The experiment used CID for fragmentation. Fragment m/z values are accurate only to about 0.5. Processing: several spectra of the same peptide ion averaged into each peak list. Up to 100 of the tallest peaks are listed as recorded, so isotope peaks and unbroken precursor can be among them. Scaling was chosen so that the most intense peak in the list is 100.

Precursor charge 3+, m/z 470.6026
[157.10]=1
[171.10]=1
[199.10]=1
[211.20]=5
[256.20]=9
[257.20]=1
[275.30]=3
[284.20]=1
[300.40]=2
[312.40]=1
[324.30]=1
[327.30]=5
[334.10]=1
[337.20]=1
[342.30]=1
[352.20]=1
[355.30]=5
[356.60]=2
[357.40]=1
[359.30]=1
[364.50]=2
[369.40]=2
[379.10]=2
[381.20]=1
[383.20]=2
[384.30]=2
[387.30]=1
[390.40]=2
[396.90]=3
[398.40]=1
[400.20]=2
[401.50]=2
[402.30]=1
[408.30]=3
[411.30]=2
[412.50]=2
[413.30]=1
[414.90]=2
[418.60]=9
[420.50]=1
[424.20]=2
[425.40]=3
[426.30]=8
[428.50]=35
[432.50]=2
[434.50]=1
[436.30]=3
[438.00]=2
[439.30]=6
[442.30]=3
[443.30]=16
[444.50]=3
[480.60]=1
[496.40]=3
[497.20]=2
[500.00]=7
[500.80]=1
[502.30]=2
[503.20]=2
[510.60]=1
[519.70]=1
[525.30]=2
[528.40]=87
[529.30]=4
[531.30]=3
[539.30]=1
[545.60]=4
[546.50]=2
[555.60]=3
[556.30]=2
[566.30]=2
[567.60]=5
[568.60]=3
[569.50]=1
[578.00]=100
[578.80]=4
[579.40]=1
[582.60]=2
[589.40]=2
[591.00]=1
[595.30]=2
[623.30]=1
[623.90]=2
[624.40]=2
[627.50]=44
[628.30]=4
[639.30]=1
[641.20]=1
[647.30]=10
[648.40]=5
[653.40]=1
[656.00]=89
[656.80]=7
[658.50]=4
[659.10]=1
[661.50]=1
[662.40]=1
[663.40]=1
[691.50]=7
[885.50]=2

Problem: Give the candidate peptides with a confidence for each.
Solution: VGVVGIGGLGHM[Oxidation]GIK
Match confidence: 99%
Other candidates: none

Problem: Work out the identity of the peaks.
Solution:
256.20  b3
355.30  b4
418.60  y13+++
443.30  y9++
500.00  y10++
525.30  b6
528.40  y11++
578.00  y12++
627.50  y13++
647.30  y14-NH3++ or y14-H2O++
656.00  y14++
658.50  y6

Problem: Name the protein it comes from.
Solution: Aldehyde reductase YahK (yahK, P75691), residues 178 to 192.

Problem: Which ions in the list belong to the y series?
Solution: y6, y9, y10, y11, y12, y13 and y14.